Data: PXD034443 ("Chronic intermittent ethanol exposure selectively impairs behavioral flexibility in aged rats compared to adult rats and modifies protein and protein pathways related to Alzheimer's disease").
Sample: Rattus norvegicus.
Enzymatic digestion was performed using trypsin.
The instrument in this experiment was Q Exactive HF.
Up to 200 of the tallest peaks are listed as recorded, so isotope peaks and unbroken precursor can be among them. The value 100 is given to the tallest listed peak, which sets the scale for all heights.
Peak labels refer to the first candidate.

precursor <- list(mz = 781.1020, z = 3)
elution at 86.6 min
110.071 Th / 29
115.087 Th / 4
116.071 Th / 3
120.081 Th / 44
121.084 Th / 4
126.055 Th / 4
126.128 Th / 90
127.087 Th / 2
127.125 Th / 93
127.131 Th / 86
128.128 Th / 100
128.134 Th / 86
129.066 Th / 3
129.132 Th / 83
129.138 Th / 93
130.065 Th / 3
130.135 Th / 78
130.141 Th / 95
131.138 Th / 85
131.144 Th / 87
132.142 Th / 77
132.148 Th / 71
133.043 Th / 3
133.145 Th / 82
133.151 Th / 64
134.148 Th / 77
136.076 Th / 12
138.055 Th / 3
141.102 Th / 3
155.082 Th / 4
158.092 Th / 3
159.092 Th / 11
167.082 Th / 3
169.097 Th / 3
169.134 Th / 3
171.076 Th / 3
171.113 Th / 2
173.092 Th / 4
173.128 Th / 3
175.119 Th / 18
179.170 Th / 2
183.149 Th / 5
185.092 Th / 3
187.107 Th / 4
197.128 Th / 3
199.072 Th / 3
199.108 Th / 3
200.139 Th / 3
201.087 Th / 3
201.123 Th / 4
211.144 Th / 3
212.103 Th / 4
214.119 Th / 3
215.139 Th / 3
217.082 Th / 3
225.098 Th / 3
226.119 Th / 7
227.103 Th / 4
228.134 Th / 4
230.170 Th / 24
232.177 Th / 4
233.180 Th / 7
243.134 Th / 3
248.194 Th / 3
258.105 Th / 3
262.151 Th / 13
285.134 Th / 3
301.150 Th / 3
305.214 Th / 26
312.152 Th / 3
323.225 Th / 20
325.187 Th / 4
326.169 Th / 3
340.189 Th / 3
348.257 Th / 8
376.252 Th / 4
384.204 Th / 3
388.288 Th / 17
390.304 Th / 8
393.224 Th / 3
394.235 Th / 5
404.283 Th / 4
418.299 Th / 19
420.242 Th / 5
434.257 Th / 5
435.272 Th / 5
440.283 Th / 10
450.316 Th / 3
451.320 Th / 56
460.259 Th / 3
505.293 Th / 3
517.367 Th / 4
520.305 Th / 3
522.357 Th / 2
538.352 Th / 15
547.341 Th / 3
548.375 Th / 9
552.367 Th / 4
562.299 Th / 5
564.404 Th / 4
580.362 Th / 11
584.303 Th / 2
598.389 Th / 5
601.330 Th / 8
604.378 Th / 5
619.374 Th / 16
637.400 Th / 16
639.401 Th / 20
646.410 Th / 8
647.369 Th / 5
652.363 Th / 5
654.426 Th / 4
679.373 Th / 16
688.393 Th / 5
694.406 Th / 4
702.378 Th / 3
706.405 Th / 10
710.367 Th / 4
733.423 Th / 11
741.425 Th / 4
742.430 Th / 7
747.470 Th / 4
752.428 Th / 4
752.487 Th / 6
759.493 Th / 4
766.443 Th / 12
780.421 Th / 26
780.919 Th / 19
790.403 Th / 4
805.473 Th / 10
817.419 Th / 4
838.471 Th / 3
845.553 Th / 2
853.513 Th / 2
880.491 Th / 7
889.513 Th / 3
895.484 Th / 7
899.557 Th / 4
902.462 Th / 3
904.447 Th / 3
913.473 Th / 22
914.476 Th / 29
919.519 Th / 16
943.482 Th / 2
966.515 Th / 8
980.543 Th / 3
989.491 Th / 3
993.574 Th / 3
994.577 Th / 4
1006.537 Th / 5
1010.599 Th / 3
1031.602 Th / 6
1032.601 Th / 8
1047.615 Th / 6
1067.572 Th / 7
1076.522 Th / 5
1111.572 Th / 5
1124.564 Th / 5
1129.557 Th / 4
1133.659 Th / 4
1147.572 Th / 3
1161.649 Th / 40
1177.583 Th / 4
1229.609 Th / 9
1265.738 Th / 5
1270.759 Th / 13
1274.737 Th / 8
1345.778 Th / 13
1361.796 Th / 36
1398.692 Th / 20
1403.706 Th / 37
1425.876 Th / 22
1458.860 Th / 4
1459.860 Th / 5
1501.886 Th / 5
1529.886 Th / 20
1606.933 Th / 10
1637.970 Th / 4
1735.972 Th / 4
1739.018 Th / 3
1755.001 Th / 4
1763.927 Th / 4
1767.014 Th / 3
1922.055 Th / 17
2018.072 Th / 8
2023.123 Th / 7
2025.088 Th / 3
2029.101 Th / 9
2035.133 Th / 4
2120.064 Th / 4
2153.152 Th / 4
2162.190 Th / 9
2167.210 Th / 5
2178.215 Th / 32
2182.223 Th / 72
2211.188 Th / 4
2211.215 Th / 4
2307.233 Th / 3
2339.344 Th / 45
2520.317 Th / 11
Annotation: 451.320 y1 +K[TMTpro], 637.400 y2 +W, 766.443 y3 +E, 895.484 y4 +E, 966.515 y5 +A, 1067.572 y6 +T, 520.305 b2 +[TMTpro]-NT, 619.374 b3 +V, 706.405 b4 +S, 805.473 b5 +V, 919.519 b6 +N, 1032.601 b7 +L, 1161.649 b8 +E, 1274.737 b9 +L, 688.393 b4-H2O, 159.092 immonium W, 305.214 cleaved tag, 126.128 reporter ion, 127.125 reporter ion, 127.131 reporter ion, 128.128 reporter ion, 128.134 reporter ion, 129.132 reporter ion, 129.138 reporter ion, 130.135 reporter ion, 130.141 reporter ion, 131.138 reporter ion, 131.144 reporter ion, 132.142 reporter ion, 132.148 reporter ion, 133.145 reporter ion, 133.151 reporter ion, 134.148 reporter ion
Interpretation: [TMTpro]-NTVSVNLELTAEEWK[TMTpro]
Conf.: very high, 99%
Modifications: a TMTpro tag on the N-terminus and a TMTpro tag on K15
Monoisotopic mass: 2340.2822 Da
Mass error: +0.8 ppm
Intensity explained: 56%
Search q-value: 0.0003
Source protein: Kinesin heavy chain isoform 5C (Kif5c, P56536)
Taxon: Rattus norvegicus
Observed mass: 2340.284 Da